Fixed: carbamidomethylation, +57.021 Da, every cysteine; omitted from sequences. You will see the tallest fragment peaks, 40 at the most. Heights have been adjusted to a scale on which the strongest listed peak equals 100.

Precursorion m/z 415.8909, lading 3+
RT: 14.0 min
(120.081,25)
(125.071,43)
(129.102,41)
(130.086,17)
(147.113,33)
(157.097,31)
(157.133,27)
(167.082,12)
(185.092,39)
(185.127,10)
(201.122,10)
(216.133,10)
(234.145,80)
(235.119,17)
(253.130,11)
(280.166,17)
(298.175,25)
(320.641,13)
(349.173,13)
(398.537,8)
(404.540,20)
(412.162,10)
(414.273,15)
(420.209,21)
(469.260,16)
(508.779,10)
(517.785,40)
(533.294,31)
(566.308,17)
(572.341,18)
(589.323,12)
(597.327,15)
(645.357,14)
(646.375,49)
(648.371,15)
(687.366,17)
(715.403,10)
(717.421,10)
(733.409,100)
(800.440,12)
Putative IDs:
1) NPPHLN[+0.9840]GTGPLK: 99%
Elemental formula: C55H88N16O17 | Monoisotopic mass: 1244.6513 Da | Precursor error: -0.4 ppm | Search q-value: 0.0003 | Protein's organism: Homo sapiens | Neutral mass: 1244.651 Da | Order taken from the database: G7-T8, G9-L11
Peak identities: 129.10 (y(1)-H2O+), 130.09 (y(1)-NH3+), 147.11 (y(1)+), 414.27 (y(4)+), 469.26 (y(9)++), 508.78 (y(10)-H2O++), 517.79 (y(10)++), 566.31 (y(11)++), 572.34 (y(6)+), 687.37 (y(7)+), 800.44 (y(8)+)

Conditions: The sample was obtained from Homo sapiens. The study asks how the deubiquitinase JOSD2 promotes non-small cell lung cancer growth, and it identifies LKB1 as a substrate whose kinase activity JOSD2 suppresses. The digestion used trypsin. MS/MS on Q Exactive Plus, fragmentation by HCD.